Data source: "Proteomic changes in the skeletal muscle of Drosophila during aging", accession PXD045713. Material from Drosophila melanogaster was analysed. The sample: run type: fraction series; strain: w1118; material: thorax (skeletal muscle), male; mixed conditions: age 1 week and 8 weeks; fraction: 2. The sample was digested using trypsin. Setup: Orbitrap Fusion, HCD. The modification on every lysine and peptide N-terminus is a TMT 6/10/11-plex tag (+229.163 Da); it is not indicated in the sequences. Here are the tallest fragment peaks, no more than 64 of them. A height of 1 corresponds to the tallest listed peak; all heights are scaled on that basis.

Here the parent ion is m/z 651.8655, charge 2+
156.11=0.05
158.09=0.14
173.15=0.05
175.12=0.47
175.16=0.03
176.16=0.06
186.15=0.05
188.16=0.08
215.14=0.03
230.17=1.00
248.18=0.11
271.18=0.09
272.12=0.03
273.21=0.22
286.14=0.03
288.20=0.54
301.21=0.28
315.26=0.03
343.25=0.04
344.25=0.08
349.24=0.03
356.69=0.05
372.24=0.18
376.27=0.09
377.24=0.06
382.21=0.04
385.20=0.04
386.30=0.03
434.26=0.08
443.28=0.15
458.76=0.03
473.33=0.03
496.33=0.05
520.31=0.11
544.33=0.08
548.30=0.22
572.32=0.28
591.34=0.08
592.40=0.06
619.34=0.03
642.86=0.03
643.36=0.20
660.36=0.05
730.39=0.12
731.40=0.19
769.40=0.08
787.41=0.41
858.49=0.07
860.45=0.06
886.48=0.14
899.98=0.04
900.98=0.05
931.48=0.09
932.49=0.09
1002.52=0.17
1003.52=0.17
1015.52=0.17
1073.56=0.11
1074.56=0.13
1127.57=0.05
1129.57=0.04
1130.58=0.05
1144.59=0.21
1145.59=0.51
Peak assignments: 175.12 -> y1, 288.20 -> y2, 660.36 -> y6, 731.40 -> y7, 860.45 -> y8, 931.48 -> y9, 1002.52 -> y10, 301.21 -> b1, 372.24 -> b2, 443.28 -> b3, 572.32 -> b4, 643.36 -> b5, 730.39 -> b6, 787.41 -> b7, 886.48 -> b8, 1015.52 -> b9, 158.09 -> y1-NH3, 271.18 -> y2-NH3, 769.40 -> b7-H2O, 273.21 -> a1, 344.25 -> a2, 544.33 -> a4, 858.49 -> a8, 642.86 -> prec-H2O++, 272.12 -> int(AAE), 286.14 -> int(GVE), 230.17 -> cleaved tag, 932.49 -> y9 iso1, 1003.52 -> y10 iso1
Peptide call: AAAEASGVELR (secure)
Modifications: only the fixed ones
Formula: C52[13C]4H96N15[15N]O19
Calculated monoisotopic mass: 1301.7142 Da
Mass error: +1.7 ppm
Bonds covered: 10 of 10
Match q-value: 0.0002
Order taken from the database: none